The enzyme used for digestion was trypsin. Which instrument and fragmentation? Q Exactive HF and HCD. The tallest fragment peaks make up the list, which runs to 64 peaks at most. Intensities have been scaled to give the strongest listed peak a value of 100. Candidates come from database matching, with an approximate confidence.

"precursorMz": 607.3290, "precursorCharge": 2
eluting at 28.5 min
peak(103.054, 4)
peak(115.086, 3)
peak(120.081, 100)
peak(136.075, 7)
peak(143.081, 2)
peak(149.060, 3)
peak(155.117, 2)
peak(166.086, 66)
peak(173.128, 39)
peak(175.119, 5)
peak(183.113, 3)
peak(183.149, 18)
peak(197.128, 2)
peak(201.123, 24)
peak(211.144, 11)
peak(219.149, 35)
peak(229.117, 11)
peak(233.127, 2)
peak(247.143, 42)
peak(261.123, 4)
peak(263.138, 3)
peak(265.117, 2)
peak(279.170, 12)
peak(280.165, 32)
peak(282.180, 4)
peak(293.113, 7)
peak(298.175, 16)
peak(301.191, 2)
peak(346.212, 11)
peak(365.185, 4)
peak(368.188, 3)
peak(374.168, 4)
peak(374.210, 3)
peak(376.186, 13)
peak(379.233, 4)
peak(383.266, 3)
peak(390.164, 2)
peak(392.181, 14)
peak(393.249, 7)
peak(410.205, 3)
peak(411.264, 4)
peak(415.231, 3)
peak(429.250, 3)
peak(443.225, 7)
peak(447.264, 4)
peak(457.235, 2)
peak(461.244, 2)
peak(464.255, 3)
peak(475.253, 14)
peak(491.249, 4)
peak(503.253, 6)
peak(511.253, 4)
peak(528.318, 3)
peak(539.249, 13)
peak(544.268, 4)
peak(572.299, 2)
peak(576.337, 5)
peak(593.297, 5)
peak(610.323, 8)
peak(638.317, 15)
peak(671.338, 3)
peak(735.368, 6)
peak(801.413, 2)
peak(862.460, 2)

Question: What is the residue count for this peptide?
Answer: Its length is 10 residues.

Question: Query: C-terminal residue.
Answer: It is phenylalanine (F).

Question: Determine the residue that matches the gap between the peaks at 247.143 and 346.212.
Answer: The peaks are 99.069 apart, matching valine (V) with residue mass 99.068.

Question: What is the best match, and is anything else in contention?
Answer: VFVEYPISIF
Est. probability: 0.99

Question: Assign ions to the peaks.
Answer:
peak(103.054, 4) none
peak(115.086, 3) none
peak(120.081, 100) F immonium
peak(136.075, 7) Y immonium
peak(143.081, 2) none
peak(149.060, 3) none
peak(155.117, 2) none
peak(166.086, 66) y1
peak(173.128, 39) int(IS-28)
peak(175.119, 5) none
peak(183.113, 3) int(IS-18)
peak(183.149, 18) int(PI-28)
peak(197.128, 2) none
peak(201.123, 24) int(IS)
peak(211.144, 11) int(PI)
peak(219.149, 35) a2
peak(229.117, 11) int(VE)
peak(233.127, 2) int(YP-28)
peak(247.143, 42) b2
peak(261.123, 4) int(YP)
peak(263.138, 3) none
peak(265.117, 2) int(EY-28)
peak(279.170, 12) y2
peak(280.165, 32) int(PIS-18)
peak(282.180, 4) none
peak(293.113, 7) int(EY)
peak(298.175, 16) int(PIS)
peak(301.191, 2) none
peak(346.212, 11) b3
peak(365.185, 4) none
peak(368.188, 3) none
peak(374.168, 4) int(VEY-18)
peak(374.210, 3) none
peak(376.186, 13) int(FVE)
peak(379.233, 4) none
peak(383.266, 3) none
peak(390.164, 2) int(EYP)
peak(392.181, 14) int(VEY)
peak(393.249, 7) none
peak(410.205, 3) none
peak(411.264, 4) none
peak(415.231, 3) none
peak(429.250, 3) none
peak(443.225, 7) none
peak(447.264, 4) none
peak(457.235, 2) none
peak(461.244, 2) none
peak(464.255, 3) none
peak(475.253, 14) b4
peak(491.249, 4) none
peak(503.253, 6) int(EYPI)
peak(511.253, 4) none
peak(528.318, 3) none
peak(539.249, 13) int(FVEY)
peak(544.268, 4) none
peak(572.299, 2) none
peak(576.337, 5) y5
peak(593.297, 5) none
peak(610.323, 8) a5
peak(638.317, 15) b5
peak(671.338, 3) none
peak(735.368, 6) b6
peak(801.413, 2) none
peak(862.460, 2) none

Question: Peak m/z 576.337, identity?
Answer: m/z 576.337 corresponds to y5, i.e. the last 5 residues (PISIF), charge 1+.

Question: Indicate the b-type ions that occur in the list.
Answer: b2, b3, b4, b5 and b6.

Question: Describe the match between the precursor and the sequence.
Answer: Theoretical m/z 607.3288; mass error +0.3 ppm.

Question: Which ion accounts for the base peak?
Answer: Identity of m/z 120.081: F immonium - the immonium ion of phenylalanine.